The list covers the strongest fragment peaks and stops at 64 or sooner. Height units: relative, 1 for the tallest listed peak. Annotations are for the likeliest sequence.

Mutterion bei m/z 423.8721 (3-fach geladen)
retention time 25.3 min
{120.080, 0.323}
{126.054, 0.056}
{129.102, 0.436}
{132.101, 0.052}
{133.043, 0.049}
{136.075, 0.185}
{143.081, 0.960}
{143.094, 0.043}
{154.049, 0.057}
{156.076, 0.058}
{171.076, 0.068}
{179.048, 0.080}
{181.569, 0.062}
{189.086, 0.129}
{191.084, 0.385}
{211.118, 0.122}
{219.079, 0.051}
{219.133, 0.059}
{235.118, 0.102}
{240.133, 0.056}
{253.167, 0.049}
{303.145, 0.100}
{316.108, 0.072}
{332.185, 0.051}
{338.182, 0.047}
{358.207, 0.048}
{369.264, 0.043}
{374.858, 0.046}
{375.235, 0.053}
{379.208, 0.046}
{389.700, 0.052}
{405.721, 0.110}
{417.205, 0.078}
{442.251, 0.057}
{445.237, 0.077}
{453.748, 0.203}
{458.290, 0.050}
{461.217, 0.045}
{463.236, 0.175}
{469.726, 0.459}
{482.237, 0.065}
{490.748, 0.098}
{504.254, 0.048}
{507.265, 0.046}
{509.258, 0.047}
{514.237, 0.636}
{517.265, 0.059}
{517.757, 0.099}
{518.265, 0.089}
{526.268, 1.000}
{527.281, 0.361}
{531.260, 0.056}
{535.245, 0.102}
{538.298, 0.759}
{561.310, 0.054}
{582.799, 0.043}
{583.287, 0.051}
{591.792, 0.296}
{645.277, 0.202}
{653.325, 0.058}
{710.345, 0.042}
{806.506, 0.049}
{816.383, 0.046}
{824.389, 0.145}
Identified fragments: 132.101 -> y1; 219.133 -> y2; 375.235 -> y3; 538.298 -> y4; 653.325 -> y5; 710.345 -> y6; 824.389 -> y7; 490.748 -> y8^2+; 526.268 -> y9^2+; 591.792 -> y10^2+; 219.079 -> b2; 358.207 -> y3-NH3; 482.237 -> y8-NH3^2+; 517.265 -> y9-H2O^2+; 517.757 -> y9-NH3^2+; 191.084 -> a2; 136.075 -> imm Y
Assignment: SMARNGDYRSL
Confidence in the match: 99%
Next best: none
PTMs: none; Theoretical neutral mass: 1268.5932 Da; Error: +1.0 ppm; Backbone bonds with an ion: 10 of 10; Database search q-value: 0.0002; Source protein: Synapsin-1 (SYN1, P17600); Protein positions: 191-201; Taxon: Homo sapiens; Precursor neutral mass: 1268.594 Da

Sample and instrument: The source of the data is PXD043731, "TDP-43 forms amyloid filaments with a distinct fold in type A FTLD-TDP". The biological material was derived from Homo sapiens. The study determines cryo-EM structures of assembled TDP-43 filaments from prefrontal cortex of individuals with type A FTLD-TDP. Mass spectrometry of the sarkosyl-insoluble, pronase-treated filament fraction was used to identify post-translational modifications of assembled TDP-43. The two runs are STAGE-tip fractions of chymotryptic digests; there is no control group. Enzyme used for proteolysis: chymotrypsin. Tandem mass spectra were obtained on Orbitrap Eclipse by means of HCD fragmentation.